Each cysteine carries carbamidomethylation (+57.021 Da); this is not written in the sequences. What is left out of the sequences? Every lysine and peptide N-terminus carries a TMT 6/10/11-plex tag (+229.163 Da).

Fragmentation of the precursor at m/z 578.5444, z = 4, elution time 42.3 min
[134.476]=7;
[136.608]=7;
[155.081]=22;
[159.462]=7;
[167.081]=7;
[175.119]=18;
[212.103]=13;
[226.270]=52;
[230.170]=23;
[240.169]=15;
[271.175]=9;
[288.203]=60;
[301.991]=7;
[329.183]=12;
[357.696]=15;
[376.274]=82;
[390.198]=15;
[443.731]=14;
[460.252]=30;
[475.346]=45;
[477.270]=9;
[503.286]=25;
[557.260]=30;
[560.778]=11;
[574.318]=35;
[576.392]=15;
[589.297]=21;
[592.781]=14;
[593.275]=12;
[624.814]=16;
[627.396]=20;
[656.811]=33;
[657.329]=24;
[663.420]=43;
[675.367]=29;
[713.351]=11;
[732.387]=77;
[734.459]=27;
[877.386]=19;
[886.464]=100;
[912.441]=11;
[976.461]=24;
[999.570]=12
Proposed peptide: M(ox)EGGGAEVHAQLPSLEGDLR (prob. 99%)
Modifications: oxidation on M1 | Mass error: +0.3 ppm | Matched intensity: 38% | Bond coverage: 10 of 19 | Organism: Homo sapiens | Neutral mass: 2310.148 Da | Stretches of unproven order: M1-E7, P13-L15, G17-D18
Peaks accounted for:
y1+ 175.119
tag ion 230.170
y2-NH3+ 271.175
y2+ 288.203
y8++ 443.731
y4+ 460.252
b9++ 557.260
y5+ 589.297
b10++ 592.781
b11++ 656.811
b12++ 713.351
b7+ 877.386
y8+ 886.464
b8+ 976.461

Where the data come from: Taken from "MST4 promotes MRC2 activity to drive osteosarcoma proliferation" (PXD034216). Origin (species): Homo sapiens. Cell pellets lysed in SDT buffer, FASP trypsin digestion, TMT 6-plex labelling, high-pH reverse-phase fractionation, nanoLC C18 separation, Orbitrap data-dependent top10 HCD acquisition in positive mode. Digest: trypsin. Instrument = Orbitrap Fusion; fragmentation = HCD.